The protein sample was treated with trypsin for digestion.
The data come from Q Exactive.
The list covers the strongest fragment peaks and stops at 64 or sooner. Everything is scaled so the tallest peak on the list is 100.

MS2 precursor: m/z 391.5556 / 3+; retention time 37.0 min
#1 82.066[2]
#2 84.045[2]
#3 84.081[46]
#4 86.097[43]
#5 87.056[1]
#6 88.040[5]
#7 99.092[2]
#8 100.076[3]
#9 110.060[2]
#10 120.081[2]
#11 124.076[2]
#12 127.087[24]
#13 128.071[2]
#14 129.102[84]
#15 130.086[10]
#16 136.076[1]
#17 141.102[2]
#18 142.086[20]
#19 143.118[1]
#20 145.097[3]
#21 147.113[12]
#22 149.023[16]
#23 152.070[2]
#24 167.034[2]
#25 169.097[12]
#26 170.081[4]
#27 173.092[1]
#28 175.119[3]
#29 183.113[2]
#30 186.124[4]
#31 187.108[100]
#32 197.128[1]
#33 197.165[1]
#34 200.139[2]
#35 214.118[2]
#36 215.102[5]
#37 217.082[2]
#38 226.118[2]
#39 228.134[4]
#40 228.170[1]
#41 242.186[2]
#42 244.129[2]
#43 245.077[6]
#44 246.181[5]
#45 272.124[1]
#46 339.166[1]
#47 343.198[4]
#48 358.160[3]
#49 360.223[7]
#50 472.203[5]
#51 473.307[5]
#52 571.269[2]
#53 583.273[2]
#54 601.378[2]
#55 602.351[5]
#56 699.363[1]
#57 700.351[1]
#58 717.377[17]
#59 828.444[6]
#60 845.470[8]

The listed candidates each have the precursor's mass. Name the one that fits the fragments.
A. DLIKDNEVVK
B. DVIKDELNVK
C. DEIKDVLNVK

B
In terms of matched b and y ions, the counts are 3 for A, 9 for B and 7 for C.

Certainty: 0.99
Peak assignments: 147.11 is y1 +K | 246.18 is y2 +V | 360.22 is y3 +N | 473.31 is y4 +L | 602.35 is y5 +E | 717.38 is y6 +D | 845.47 is y7 +K | 215.10 is b2 +DV | 700.35 is b6 | 129.10 is y1-H2O | 130.09 is y1-NH3 | 228.17 is y2-H2O | 343.20 is y3-NH3 | 699.36 is y6-H2O | 828.44 is y7-NH3 | 88.04 is a1 | 187.11 is a2 | 186.12 is NV-CO internal | 200.14 is LN-CO internal | 214.12 is NV internal | 217.08 is DE-CO internal | 228.13 is LN internal | 242.19 is IK internal | 244.13 is KD internal | 245.08 is DE internal | 358.16 is DEL internal | 472.20 is DELN internal | 84.05 is immonium E-H2O | 84.08 is immonium K-NH3 | 86.10 is immonium L/I | 87.06 is immonium N